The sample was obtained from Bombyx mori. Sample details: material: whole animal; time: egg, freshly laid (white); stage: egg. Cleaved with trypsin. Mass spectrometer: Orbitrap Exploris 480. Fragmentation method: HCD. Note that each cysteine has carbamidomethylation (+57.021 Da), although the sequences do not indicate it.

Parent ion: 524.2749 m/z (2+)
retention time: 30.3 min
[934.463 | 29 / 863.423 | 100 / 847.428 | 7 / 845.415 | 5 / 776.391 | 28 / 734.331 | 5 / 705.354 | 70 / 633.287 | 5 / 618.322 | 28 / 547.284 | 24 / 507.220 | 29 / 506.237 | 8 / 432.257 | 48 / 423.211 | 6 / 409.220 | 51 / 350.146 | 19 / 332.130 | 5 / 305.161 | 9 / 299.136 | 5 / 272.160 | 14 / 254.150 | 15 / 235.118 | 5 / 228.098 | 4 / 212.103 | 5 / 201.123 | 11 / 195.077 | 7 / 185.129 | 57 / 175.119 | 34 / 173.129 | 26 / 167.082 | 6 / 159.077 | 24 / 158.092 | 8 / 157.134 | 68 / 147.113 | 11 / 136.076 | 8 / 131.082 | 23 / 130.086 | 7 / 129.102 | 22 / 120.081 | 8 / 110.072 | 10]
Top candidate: LASASADGTVR
Certainty: 0.99
Close rivals: none close
Chemical formula: C42H74N14O17; Theoretical neutral mass: 1046.5356 Da; Matched intensity: 72%; Cleavages seen: 8 of 10; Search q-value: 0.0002; Order taken from the database: G8-V10
Assignments:
[934.463 | 29 [y(10)] / 863.423 | 100 [y(9)] / 847.428 | 7 [?] / 845.415 | 5 [y(9)-H2O] / 776.391 | 28 [y(8)] / 734.331 | 5 [?] / 705.354 | 70 [y(7)] / 633.287 | 5 [?] / 618.322 | 28 [y(6)] / 547.284 | 24 [y(5)] / 507.220 | 29 [?] / 506.237 | 8 [?] / 432.257 | 48 [y(4)] / 423.211 | 6 [y(9)-H2O++] / 409.220 | 51 [?] / 350.146 | 19 [?] / 332.130 | 5 [?] / 305.161 | 9 [?] / 299.136 | 5 [?] / 272.160 | 14 [b(3)] / 254.150 | 15 [b(3)-H2O] / 235.118 | 5 [?] / 228.098 | 4 [?] / 212.103 | 5 [?] / 201.123 | 11 [int(TV)] / 195.077 | 7 [?] / 185.129 | 57 [b(2)] / 175.119 | 34 [y(1)] / 173.129 | 26 [int(TV-CO)] / 167.082 | 6 [?] / 159.077 | 24 [int(AS)] / 158.092 | 8 [y(1)-NH3] / 157.134 | 68 [a(2)] / 147.113 | 11 [?] / 136.076 | 8 [?] / 131.082 | 23 [int(AS-CO)] / 130.086 | 7 [?] / 129.102 | 22 [?] / 120.081 | 8 [?] / 110.072 | 10 [?]]